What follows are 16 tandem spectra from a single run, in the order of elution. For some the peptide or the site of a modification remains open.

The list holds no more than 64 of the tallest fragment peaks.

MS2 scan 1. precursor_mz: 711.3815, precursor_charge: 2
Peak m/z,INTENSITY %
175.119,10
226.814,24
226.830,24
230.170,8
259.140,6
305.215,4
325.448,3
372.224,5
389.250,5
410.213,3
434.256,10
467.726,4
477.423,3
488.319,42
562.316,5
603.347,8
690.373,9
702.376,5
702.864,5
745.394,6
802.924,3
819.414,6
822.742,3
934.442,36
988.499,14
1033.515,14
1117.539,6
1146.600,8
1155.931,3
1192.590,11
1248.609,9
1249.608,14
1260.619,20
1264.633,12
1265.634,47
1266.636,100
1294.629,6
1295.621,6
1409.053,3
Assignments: 175.119 -> y1 +R, 389.250 -> y3 +IT, 488.319 -> y4 +V, 603.347 -> y5 +D, 988.499 -> y8 +QQQ(deam), 434.256 -> b1 +(tmtpro)-E, 562.316 -> b2 +Q, 690.373 -> b3 +Q, 819.414 -> b4 +Q(deam), 934.442 -> b5 +D, 1033.515 -> b6 +V, 1146.600 -> b7 +I, 259.140 -> y2-NH3, 372.224 -> y3-NH3, 702.376 -> prec-H2O 2+, 702.864 -> prec-NH3 2+, 305.215 -> cleaved tag
Proposed peptide: (tmtpro)-EQQQ(deam)DVITR
Posterior probability: 98%
Mods: a TMTpro tag on the N-terminus and deamidation on Q4 | Elemental formula: C53[13C]7H101N15[15N]2O22 | Monoisotopic mass: 1420.7483 Da | Intensity explained: 38% | Observed mass: 1420.748 Da | Residues the ladder does not order: none

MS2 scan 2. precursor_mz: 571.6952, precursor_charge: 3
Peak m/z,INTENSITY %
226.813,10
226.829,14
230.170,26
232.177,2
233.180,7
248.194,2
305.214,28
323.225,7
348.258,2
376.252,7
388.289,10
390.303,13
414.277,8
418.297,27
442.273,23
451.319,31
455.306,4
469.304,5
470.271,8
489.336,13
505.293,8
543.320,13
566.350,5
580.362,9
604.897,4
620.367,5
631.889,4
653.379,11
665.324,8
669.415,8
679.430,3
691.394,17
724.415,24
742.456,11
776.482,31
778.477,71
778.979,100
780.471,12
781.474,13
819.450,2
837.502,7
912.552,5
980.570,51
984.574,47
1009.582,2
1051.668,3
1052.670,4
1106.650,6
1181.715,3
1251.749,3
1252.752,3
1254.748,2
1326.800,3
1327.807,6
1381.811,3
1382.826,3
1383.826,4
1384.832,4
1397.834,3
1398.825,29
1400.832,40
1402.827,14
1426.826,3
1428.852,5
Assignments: 451.319 -> y1 +K(tmtpro), 580.362 -> y2 +E, 679.430 -> y3 +V, 776.482 -> y4 +P, 604.897 -> y5 2+ +K(tmtpro), 669.415 -> y6 2+ +Q(deam), 376.252 -> b1 +(tmtpro)-A, 505.293 -> b2 +Q(deam), 469.304 -> b3 2+ +K(tmtpro), 631.889 -> b6 2+ +PVE, 348.258 -> a1, 305.214 -> cleaved tag
Proposed peptide: (tmtpro)-AQ(deam)K(tmtpro)PVEK(tmtpro)
Posterior probability: 90%
Mods: a TMTpro tag on the N-terminus, deamidation on Q2, a TMTpro tag on K3 and a TMTpro tag on K7 | Elemental formula: C59[13C]21H136N12[15N]6O21 | Monoisotopic mass: 1712.0654 Da | Intensity explained: 16% | Observed mass: 1712.064 Da | Residues the ladder does not order: none

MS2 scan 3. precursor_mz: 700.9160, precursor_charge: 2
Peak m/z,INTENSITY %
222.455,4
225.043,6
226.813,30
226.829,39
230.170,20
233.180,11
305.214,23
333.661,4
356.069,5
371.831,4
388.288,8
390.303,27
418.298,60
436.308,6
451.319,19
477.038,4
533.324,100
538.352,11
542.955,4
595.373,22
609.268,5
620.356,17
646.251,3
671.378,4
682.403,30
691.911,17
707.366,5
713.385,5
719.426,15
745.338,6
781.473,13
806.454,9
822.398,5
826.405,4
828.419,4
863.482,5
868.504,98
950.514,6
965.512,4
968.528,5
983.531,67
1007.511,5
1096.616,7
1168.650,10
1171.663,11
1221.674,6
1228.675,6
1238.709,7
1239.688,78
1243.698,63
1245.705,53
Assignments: 451.319 -> y1 +K(tmtpro), 538.352 -> y2 +S, 595.373 -> y3 +G, 682.403 -> y4 +S, 781.473 -> y5 +V, 868.504 -> y6 +S, 983.531 -> y7 +N(deam), 418.298 -> b1 +(tmtpro)-I, 533.324 -> b2 +N(deam), 620.356 -> b3 +S, 719.426 -> b4 +V, 806.454 -> b5 +S, 863.482 -> b6 +G, 950.514 -> b7 +S, 965.512 -> y7-H2O, 390.303 -> a1, 691.911 -> prec-H2O 2+, 305.214 -> cleaved tag
Proposed peptide: (tmtpro)-IN(deam)SVSGSK(tmtpro)
Posterior probability: 99%
Mods: a TMTpro tag on the N-terminus, deamidation on N2 and a TMTpro tag on K8 | Elemental formula: C48[13C]14H107N11[15N]4O20 | Monoisotopic mass: 1399.8168 Da | Intensity explained: 55% | Observed mass: 1399.817 Da | Residues the ladder does not order: none

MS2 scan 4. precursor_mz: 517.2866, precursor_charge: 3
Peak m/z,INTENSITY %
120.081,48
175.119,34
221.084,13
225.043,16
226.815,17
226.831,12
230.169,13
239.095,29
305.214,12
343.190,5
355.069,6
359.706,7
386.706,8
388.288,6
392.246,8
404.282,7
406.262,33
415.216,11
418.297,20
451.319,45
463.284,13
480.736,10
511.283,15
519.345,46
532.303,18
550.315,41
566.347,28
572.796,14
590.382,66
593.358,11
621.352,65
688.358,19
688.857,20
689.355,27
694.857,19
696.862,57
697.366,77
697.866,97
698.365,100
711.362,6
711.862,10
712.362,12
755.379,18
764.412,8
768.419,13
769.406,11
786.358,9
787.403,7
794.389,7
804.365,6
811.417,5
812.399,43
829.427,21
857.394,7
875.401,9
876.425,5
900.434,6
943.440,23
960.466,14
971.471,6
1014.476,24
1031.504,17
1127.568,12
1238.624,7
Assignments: 175.119 -> y1 +R, 343.190 -> y6 2+, 386.706 -> y7 2+ +S, 829.427 -> y8 +G, 415.216 -> y8 2+, 960.466 -> y9 +M, 480.736 -> y9 2+, 1031.504 -> y10 +A, 572.796 -> y11 2+ +I, 406.262 -> b1 +(tmtpro)-T, 519.345 -> b2 +I, 590.382 -> b3 +A, 755.379 -> y7-NH3, 811.417 -> y8-H2O, 812.399 -> y8-NH3, 943.440 -> y9-NH3, 1014.476 -> y10-NH3, 1127.568 -> y11-NH3, 511.283 -> prec-H2O 3+, 305.214 -> cleaved tag
Proposed peptide: (tmtpro)-TIAMGSSD(-h2o)GLRR
Posterior probability: 50%
Other candidates: (tmtpro)-TIAMGSS(-h2o)DGLRR - 30%; anything else - 20%
These differ only in where the modification sits.
Observed mass: 1548.838 Da

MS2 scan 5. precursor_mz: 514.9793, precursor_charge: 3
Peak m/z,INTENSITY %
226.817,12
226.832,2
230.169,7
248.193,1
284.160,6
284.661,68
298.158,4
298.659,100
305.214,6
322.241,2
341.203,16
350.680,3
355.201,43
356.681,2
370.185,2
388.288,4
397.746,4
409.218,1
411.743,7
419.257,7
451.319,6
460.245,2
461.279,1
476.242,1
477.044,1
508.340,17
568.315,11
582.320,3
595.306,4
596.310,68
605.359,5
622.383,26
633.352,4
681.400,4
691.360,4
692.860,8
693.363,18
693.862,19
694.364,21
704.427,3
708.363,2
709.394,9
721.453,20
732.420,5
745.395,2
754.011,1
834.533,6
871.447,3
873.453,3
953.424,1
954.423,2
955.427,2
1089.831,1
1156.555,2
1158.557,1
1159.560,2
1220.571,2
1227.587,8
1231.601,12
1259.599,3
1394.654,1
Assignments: 451.319 -> y1 +K(tmtpro), 508.340 -> y2 +G, 622.383 -> y3 +N, 721.453 -> y4 +V, 834.533 -> y5 +I, 596.310 -> b3 +(tmtpro)-D(-h2o)GH, 298.659 -> b3 2+, 709.394 -> b4 +L, 355.201 -> b4 2+, 411.743 -> b5 2+ +I, 461.279 -> b6 2+ +V, 605.359 -> y3-NH3, 704.427 -> y4-NH3, 568.315 -> a3, 681.400 -> a4, 305.214 -> cleaved tag
Proposed peptide: (tmtpro)-D(-h2o)GHLIVNGK(tmtpro)
Posterior probability: 85%
Other candidates: anything else - 15%
Mods: a TMTpro tag on the N-terminus, dehydration on D1 and a TMTpro tag on K9 | Elemental formula: C57[13C]14H117N15[15N]4O18 | Monoisotopic mass: 1541.9175 Da | Intensity explained: 54% | Observed mass: 1541.916 Da | Residues the ladder does not order: D1-H3

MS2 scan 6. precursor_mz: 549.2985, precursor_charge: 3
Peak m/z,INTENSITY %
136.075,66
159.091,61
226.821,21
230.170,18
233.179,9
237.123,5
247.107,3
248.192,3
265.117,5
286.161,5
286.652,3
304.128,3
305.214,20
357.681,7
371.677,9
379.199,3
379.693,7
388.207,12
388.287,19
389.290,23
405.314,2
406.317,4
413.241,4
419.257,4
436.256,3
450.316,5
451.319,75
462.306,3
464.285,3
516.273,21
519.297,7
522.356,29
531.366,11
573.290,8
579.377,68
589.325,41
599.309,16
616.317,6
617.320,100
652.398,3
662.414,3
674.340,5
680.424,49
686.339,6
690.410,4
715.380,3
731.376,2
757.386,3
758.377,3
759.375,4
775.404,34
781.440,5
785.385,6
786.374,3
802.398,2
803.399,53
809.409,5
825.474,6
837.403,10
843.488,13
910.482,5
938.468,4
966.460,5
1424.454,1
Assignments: 451.319 -> y1 +K(tmtpro), 522.356 -> y2 +A, 579.377 -> y3 +G, 680.424 -> y4 +T, 843.488 -> y5 +Y, 516.273 -> b2 +(tmtpro)-D(-h2o)N, 617.320 -> b3 +T, 803.399 -> b4 +W, 966.460 -> b5 +Y, 662.414 -> y4-H2O, 825.474 -> y5-H2O, 413.241 -> y5-H2O 2+, 599.309 -> b3-H2O, 785.385 -> b4-H2O, 786.374 -> b4-NH3, 589.325 -> a3, 775.404 -> a4, 938.468 -> a5, 237.123 -> int YT-CO, 247.107 -> int YT-H2O, 265.117 -> int YT, 136.075 -> imm Y, 159.091 -> imm W, 305.214 -> cleaved tag
Proposed peptide: (tmtpro)-D(-h2o)NTWYTGAK(tmtpro)
Posterior probability: 85%
Other candidates: anything else - 15%
Mods: a TMTpro tag on the N-terminus, dehydration on D1 and a TMTpro tag on K9 | Elemental formula: C63[13C]14H114N14[15N]4O21 | Monoisotopic mass: 1644.8757 Da | Intensity explained: 73% | Observed mass: 1644.874 Da | Residues the ladder does not order: D1-N2

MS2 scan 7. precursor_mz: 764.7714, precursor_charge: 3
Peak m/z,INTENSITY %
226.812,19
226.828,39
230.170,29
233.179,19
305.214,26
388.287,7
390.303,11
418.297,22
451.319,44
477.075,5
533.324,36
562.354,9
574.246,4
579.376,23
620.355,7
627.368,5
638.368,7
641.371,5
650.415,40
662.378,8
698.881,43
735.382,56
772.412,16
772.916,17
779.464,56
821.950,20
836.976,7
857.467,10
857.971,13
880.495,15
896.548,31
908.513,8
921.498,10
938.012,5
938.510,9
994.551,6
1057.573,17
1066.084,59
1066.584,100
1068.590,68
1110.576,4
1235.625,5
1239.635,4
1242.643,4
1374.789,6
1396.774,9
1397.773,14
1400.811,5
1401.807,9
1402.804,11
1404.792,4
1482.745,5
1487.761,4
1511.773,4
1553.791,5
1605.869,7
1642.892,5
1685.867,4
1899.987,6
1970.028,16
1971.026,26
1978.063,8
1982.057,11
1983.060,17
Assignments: 451.319 -> y1 +K(tmtpro), 579.376 -> y2 +Q, 650.415 -> y3 +A, 896.548 -> y5 +FV, 779.464 -> y9 2+, 836.976 -> y10 2+ +N(deam), 880.495 -> y11 2+ +S, 938.012 -> y12 2+ +D, 418.297 -> b1 +(tmtpro)-L, 533.324 -> b2 +D, 620.355 -> b3 +S, 735.382 -> b4 +N(deam), 641.371 -> b7 2+ +GGK(tmtpro), 698.881 -> b8 2+ +D, 772.412 -> b9 2+ +F, 1642.892 -> b10 +V, 821.950 -> b10 2+, 857.467 -> b11 2+ +A, 921.498 -> b12 2+ +Q, 562.354 -> y2-NH3, 994.551 -> y6-NH3, 390.303 -> a1, 662.378 -> int N(deam)GGK(tmtpro), 305.214 -> cleaved tag, 772.916 -> b9 2+ iso1, 857.971 -> b11 2+ iso1, 938.510 -> y12 2+ iso1
Proposed peptide: (tmtpro)-LDSN(deam)GGK(tmtpro)DFVAQK(tmtpro)
Posterior probability: 99%
Mods: a TMTpro tag on the N-terminus, deamidation on N4, a TMTpro tag on K7 and a TMTpro tag on K13 | Elemental formula: C83[13C]21H169N19[15N]6O31 | Monoisotopic mass: 2291.2943 Da | Intensity explained: 49% | Observed mass: 2291.292 Da | Residues the ladder does not order: G5-K7

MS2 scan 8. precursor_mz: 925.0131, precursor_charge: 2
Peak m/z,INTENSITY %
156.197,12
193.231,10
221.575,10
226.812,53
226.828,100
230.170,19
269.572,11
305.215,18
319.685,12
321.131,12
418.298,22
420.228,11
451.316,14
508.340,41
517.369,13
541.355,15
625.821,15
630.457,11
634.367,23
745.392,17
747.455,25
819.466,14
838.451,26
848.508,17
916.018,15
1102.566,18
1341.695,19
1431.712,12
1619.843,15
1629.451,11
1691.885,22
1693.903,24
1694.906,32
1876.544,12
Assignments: 451.316 -> y1 +K(tmtpro), 508.340 -> y2 +G, 838.451 -> y5 +SQN(deam), 1102.566 -> y7 +TY, 1431.712 -> y10 +SEI, 418.298 -> b1 +(tmtpro)-L, 634.367 -> b3 +SE, 747.455 -> b4 +I, 848.508 -> b5 +T, 1341.695 -> b9, 916.018 -> prec-H2O 2+, 305.215 -> cleaved tag
Proposed peptide: (tmtpro)-LSEITYSQN(deam)GK(tmtpro)
Posterior probability: 98%
Mods: a TMTpro tag on the N-terminus, deamidation on N9 and a TMTpro tag on K11 | Elemental formula: C69[13C]14H135N15[15N]4O27 | Monoisotopic mass: 1848.0126 Da | Intensity explained: 36% | Observed mass: 1848.012 Da | Residues the ladder does not order: S2-E3, S7-N9

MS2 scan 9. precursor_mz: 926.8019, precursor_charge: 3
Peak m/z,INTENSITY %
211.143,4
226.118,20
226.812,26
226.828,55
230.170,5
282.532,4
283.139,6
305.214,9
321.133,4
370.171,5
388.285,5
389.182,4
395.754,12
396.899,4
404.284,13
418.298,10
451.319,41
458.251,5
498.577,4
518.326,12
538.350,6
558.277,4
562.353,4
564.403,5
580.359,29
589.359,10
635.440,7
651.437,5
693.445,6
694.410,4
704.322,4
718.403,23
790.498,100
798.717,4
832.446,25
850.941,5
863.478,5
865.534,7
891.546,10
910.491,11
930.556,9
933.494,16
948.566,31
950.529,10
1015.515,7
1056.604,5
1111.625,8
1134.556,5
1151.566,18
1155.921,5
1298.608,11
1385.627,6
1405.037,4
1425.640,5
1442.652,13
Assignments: 451.319 -> y1 +K(tmtpro), 580.359 -> y2 +E, 693.445 -> y3 +I, 790.498 -> y4 +P, 395.754 -> y4 2+, 891.546 -> y5 +T, 948.566 -> y6 +G, 1111.625 -> y7 +Y, 404.284 -> b1 +(tmtpro)-V, 518.326 -> b2 +N, 589.359 -> b3 +A, 718.403 -> b4 +E, 832.446 -> b5 +N, 933.494 -> b6 +T, 1151.566 -> b7 +W(diox), 1298.608 -> b8 +M(ox), 1385.627 -> b9 +S, 1442.652 -> b10 +G, 562.353 -> y2-H2O, 930.556 -> y6-H2O, 211.143 -> int PI, 226.118 -> int PQ, 283.139 -> int GPQ, 370.171 -> int SGPQ, 389.182 -> int PQY, 305.214 -> cleaved tag
Proposed peptide: (tmtpro)-VNAENTW(diox)M(ox)SGPQYGTPIEK(tmtpro)
Posterior probability: 90%
Mods: a TMTpro tag on the N-terminus, dioxidation on W7, oxidation on M8 and a TMTpro tag on K19 | Elemental formula: C109[13C]14H190N26[15N]4O40S | Monoisotopic mass: 2777.3827 Da | Intensity explained: 66% | Observed mass: 2777.384 Da | Residues the ladder does not order: P11-Q12

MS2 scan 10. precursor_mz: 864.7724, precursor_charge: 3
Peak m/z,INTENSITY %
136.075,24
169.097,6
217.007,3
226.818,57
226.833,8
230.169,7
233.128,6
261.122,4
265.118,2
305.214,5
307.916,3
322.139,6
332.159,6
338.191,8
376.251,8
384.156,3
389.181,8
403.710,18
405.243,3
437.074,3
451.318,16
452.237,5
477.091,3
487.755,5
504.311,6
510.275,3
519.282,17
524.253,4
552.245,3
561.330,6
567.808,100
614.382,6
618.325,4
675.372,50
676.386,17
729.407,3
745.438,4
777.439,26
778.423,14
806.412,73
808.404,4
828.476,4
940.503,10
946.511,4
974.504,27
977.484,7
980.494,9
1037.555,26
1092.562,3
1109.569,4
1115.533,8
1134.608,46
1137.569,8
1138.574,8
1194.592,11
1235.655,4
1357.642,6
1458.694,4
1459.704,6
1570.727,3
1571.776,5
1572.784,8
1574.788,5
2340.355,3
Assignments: 451.318 -> y1 +K(tmtpro), 676.386 -> y4 +D(-h2o)GA, 777.439 -> y5 +T, 940.503 -> y6 +Y, 1037.555 -> y7 +P, 519.282 -> y7 2+, 1134.608 -> y8 +P, 567.808 -> y8 2+, 1235.655 -> y9 +T, 618.325 -> y9 2+, 376.251 -> b1 +(tmtpro)-A, 504.311 -> b2 +Q, 561.330 -> b3 +G, 675.372 -> b4 +N, 806.412 -> b5 +M, 974.504 -> b7 +PA, 1137.569 -> b8 +Y, 1194.592 -> b9 +G, 1357.642 -> b10 +Y, 1458.694 -> b11 +T, 510.275 -> y7-H2O 2+, 778.423 -> a5, 946.511 -> a7, 1109.569 -> a8, 169.097 -> int PA, 233.128 -> int PY-CO, 261.122 -> int PY, 265.118 -> int YT, 322.139 -> int GYT, 332.159 -> int PAY, 384.156 -> int YGY, 389.181 -> int PAYG, 552.245 -> int PAYGY, 136.075 -> imm Y, 305.214 -> cleaved tag, 1138.574 -> b8 iso1, 1459.704 -> b11 iso1
Proposed peptide: (tmtpro)-AQGNMPAYGYTPPYTD(-h2o)GAK(tmtpro)
Posterior probability: 85%
Other candidates: anything else - 15%
Mods: a TMTpro tag on the N-terminus, dehydration on D16 and a TMTpro tag on K19 | Elemental formula: C105[13C]14H176N24[15N]4O34S | Monoisotopic mass: 2591.2976 Da | Intensity explained: 74% | Observed mass: 2591.295 Da | Residues the ladder does not order: P6-A7, D16-A18

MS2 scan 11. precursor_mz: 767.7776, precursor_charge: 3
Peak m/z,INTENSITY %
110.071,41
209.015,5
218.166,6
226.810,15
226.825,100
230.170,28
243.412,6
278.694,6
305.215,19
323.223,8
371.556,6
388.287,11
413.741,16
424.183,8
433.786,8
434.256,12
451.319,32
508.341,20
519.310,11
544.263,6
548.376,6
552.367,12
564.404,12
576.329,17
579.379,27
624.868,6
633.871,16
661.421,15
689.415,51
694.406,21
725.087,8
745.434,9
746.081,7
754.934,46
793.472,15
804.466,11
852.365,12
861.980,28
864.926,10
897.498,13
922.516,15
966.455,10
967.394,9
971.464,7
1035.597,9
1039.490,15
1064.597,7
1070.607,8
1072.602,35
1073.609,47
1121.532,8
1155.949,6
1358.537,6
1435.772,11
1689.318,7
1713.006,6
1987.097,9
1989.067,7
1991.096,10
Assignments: 451.319 -> y1 +K(tmtpro), 508.341 -> y2 +G, 579.379 -> y3 +A, 694.406 -> y4 +D, 793.472 -> y5 +V, 922.516 -> y6 +E, 1035.597 -> y7 +L, 1435.772 -> y10 +PTW(ox), 434.256 -> b1 +(tmtpro)-E, 433.786 -> b2 2+ +K(tmtpro), 633.871 -> b5 2+ +PTW(ox), 754.934 -> b7 2+ +LE, 804.466 -> b8 2+ +V, 861.980 -> b9 2+ +D, 897.498 -> b10 2+ +A, 624.868 -> b5-H2O 2+, 305.215 -> cleaved tag
Proposed peptide: (tmtpro)-EK(tmtpro)PTW(ox)LEVDAGK(tmtpro)
Posterior probability: 65%
Other candidates: (tmtpro)-EK(tmtpro)P(ox)TWLEVDAGK(tmtpro) - 10%; anything else - 25%
These differ only in where the modification sits.
Observed mass: 2300.311 Da

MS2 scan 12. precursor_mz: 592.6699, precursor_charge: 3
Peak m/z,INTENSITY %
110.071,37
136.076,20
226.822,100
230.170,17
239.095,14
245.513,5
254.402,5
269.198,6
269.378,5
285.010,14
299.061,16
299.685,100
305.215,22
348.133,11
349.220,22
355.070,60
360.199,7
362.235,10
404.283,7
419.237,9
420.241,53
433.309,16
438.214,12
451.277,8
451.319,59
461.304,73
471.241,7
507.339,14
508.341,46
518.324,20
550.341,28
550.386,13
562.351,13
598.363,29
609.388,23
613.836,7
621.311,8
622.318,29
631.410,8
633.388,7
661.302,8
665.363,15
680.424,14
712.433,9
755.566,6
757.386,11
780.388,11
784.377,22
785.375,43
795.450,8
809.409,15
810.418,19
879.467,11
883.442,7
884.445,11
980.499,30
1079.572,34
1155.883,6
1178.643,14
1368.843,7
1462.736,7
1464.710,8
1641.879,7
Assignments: 550.341 -> y4, 665.363 -> y5 +D, 780.388 -> y6 +N(deam), 879.467 -> y7 +V, 980.499 -> y8 +T, 1079.572 -> y9 +V, 1178.643 -> y10 +V, 362.235 -> b1 +(tmtpro)-G, 461.304 -> b2 +V, 598.363 -> b3 +H, 299.685 -> b3 2+, 349.220 -> b4 2+ +V, 613.836 -> b9 2+, 433.309 -> a2, 110.071 -> imm H, 136.076 -> imm Y, 305.215 -> cleaved tag
Proposed peptide: (tmtpro)-GVHVVTVN(deam)DYLVR
Posterior probability: 99%
Mods: a TMTpro tag on the N-terminus and deamidation on N8 | Elemental formula: C74[13C]7H131N19[15N]2O23 | Monoisotopic mass: 1774.9902 Da | Intensity explained: 37% | Observed mass: 1774.988 Da | Residues the ladder does not order: Y10-R13

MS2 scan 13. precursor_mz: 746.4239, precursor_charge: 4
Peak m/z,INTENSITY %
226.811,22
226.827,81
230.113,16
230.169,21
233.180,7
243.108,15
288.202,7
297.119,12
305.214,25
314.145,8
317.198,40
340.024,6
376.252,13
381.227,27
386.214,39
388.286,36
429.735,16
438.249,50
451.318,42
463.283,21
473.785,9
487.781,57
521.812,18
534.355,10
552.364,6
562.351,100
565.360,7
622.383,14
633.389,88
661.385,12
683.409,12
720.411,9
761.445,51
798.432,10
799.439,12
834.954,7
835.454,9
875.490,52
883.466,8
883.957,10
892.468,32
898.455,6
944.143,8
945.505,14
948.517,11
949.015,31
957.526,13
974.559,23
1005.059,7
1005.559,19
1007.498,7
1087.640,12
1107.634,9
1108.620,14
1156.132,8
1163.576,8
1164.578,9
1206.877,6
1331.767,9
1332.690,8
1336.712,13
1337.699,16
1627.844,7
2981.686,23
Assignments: 451.318 -> y1 +K(tmtpro), 565.360 -> y2 +N, 622.383 -> y3 +G, 834.954 -> y10 2+, 948.517 -> y12 2+ +LN, 1005.059 -> y13 2+ +I, 376.252 -> b1 +(tmtpro)-A, 463.283 -> b2 +S, 562.351 -> b3 +V, 633.389 -> b4 +A, 761.445 -> b5 +Q, 875.490 -> b6 +N, 974.559 -> b7 +V, 1087.640 -> b8 +I, 892.468 -> y6-NH3, 1007.498 -> y7-NH3, 883.466 -> y11-NH3 2+, 957.526 -> b7-NH3, 534.355 -> a3, 230.113 -> int ATG, 314.145 -> int AQN, 305.214 -> cleaved tag, 835.454 -> y10 2+ iso1
Proposed peptide: (tmtpro)-ASVAQNVILNET(-h2o)K(tmtpro)DDATGNK(tmtpro)
Posterior probability: 30%
Other candidates: (tmtpro)-ASVAQNVILNETK(tmtpro)D(-h2o)DATGNK(tmtpro) - 20%; (tmtpro)-ASVAQNVILNE(-h2o)TK(tmtpro)DDATGNK(tmtpro) - 20%; (tmtpro)-ASVAQNVILNETK(tmtpro)DD(-h2o)ATGNK(tmtpro) - 10%; anything else - 20%
These differ only in where the modification sits.
Observed mass: 2981.666 Da

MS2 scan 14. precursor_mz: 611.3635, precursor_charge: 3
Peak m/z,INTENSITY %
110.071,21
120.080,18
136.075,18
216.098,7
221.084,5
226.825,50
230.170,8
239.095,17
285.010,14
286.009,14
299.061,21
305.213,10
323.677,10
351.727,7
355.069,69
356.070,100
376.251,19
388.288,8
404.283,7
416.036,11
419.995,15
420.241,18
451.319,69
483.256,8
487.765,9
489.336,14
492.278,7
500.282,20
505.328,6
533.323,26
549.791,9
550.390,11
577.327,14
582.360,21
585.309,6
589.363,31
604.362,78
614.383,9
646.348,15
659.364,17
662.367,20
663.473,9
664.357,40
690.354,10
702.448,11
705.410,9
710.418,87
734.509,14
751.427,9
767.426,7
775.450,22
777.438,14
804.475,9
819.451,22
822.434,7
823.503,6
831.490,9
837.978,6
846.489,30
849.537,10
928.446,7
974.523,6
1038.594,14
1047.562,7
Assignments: 451.319 -> y1 +K(tmtpro), 550.390 -> y2 +V, 663.473 -> y3 +L, 734.509 -> y4 +A, 849.537 -> y5 +N(deam), 533.323 -> b2 +(tmtpro)-LD, 662.367 -> b3 +E, 775.450 -> b4 +L, 846.489 -> b5 +A, 492.278 -> b6 2+ +H, 549.791 -> b7 2+ +N(deam), 585.309 -> b8 2+ +A, 505.328 -> a2, 110.071 -> imm H, 305.213 -> cleaved tag
Proposed peptide: (tmtpro)-LDELAHN(deam)ALVK(tmtpro)
Posterior probability: 98%
Mods: a TMTpro tag on the N-terminus, deamidation on N7 and a TMTpro tag on K11 | Elemental formula: C70[13C]14H140N16[15N]4O24 | Monoisotopic mass: 1831.0700 Da | Intensity explained: 22% | Observed mass: 1831.069 Da | Residues the ladder does not order: L1-D2

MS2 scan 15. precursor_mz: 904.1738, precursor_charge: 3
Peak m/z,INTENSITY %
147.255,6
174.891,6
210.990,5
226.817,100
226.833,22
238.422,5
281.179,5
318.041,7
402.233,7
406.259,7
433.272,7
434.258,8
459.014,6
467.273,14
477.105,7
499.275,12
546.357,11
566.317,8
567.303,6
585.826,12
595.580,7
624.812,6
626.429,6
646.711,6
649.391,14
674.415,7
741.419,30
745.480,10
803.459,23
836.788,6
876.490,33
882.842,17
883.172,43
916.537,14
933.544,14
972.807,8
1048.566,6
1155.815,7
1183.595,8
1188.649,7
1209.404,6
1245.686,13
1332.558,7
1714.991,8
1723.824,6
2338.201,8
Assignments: 499.275 -> y6 2+, 1183.595 -> y8 +AN(deam), 433.272 -> b1 +(tmtpro)-Q, 546.357 -> b2 +I, 674.415 -> b3 +Q, 803.459 -> b4 +E, 916.537 -> b5 +I, 1188.649 -> b8 +NTG, 933.544 -> y6-CH4SO, 467.273 -> y6-CH4SO 2+, 1048.566 -> y7-CH4SO, 882.842 -> prec-CH4SO 3+, 883.172 -> prec-CH4SO 3+ iso1
Proposed peptide: (tmtpro)-QIQEINTGILIAN(deam)GADM(ox)K(tmtpro)R
Posterior probability: 75%
Other candidates: anything else - 25%
Observed mass: 2709.500 Da

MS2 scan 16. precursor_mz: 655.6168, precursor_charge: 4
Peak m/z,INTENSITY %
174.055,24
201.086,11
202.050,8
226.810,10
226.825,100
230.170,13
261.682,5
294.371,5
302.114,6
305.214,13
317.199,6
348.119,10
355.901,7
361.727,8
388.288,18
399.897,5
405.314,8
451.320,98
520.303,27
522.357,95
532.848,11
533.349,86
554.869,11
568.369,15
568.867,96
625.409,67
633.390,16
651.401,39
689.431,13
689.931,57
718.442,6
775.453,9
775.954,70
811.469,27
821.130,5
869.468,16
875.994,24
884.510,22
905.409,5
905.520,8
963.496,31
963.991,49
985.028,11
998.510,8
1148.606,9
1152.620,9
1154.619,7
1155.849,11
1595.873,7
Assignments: 451.320 -> y1 +K(tmtpro), 522.357 -> y2 +A, 261.682 -> y2 2+, 651.401 -> y3 +E, 869.468 -> y4 +W(diox), 998.510 -> y5 +E, 520.303 -> b3 +(tmtpro)-GSA, 633.390 -> b4 +L, 533.349 -> b5 2+ +K(tmtpro), 568.867 -> b6 2+ +A, 625.409 -> b7 2+ +L, 689.931 -> b8 2+ +E, 718.442 -> b9 2+ +G, 775.954 -> b10 2+ +D, 811.469 -> b11 2+ +A, 875.994 -> b12 2+ +E, 985.028 -> b13 2+ +W(diox), 317.199 -> y3-H2O 2+, 201.086 -> int AE, 348.119 -> int EW(diox), 305.214 -> cleaved tag
Proposed peptide: (tmtpro)-GSALK(tmtpro)ALEGDAEW(diox)EAK(tmtpro)
Posterior probability: 90%
Mods: a TMTpro tag on the N-terminus, a TMTpro tag on K5, dioxidation on W13 and a TMTpro tag on K16 | Elemental formula: C97[13C]21H190N22[15N]6O37 | Monoisotopic mass: 2618.4373 Da | Intensity explained: 65% | Observed mass: 2618.438 Da | Residues the ladder does not order: G1-A3

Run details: Enzymatic digestion was performed using trypsin. The mass spectrometer was Orbitrap Fusion Lumos.